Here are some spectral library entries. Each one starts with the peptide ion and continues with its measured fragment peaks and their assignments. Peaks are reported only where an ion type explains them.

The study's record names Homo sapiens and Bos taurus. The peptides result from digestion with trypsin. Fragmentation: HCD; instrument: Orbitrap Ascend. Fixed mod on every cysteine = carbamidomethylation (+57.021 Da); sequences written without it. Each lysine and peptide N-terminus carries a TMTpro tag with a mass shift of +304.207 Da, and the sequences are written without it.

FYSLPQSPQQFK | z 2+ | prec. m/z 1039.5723
451.316 37 y1
452.284 33 b1
598.382 13 y2
615.345 17 b2
684.367 13 b3-H2O
702.380 31 b3
797.452 20 b4-H2O
815.447 72 b4
1109.576 13 b7-H2O
1127.588 18 b7
1263.699 100 y8
1463.801 12 y10
1627.827 12 b11
Probability correct: 0.99

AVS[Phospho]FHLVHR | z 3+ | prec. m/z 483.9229
120.080 8 imm F
158.091 5 y1-NH3
175.117 61 y1
237.132 5 internal VH
262.667 3 y4++
295.148 7 y2-NH3
305.211 6 whole tag
312.175 21 y2
331.196 22 y5++
348.254 6 a1
350.215 5 internal HLV
376.248 37 b1
411.242 58 y3
414.734 49 b5-H3PO4++
451.264 100 p-H3PO4+++
471.276 6 b6-H3PO4++
475.313 14 b2
507.301 7 y4-NH3
520.808 4 b7-H3PO4++
524.326 82 y4
544.337 13 b3-H3PO4
661.384 27 y5
691.403 83 b4-H3PO4
828.460 7 b5-H3PO4
877.470 6 y7-H3PO4
976.540 8 y8-H3PO4
1040.605 5 b7-H3PO4
Probability correct: 0.99

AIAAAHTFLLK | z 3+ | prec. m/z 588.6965
239.113 19 internal HT
305.212 19 whole tag
376.248 17 b1
420.250 59 b6++
451.315 99 y1
461.771 42 b7-H2O++
470.776 86 b7++
489.329 14 b2
522.817 14 y6-H2O++
535.303 52 b8-H2O++
544.306 38 b8++
560.372 19 b3
564.397 94 y2
582.694 98 p-H2O+++
600.851 43 b9++
631.401 47 b4
657.392 16 b10++
677.479 56 y3
702.438 100 b5
824.549 61 y4
925.596 41 y5
Probability correct: 0.99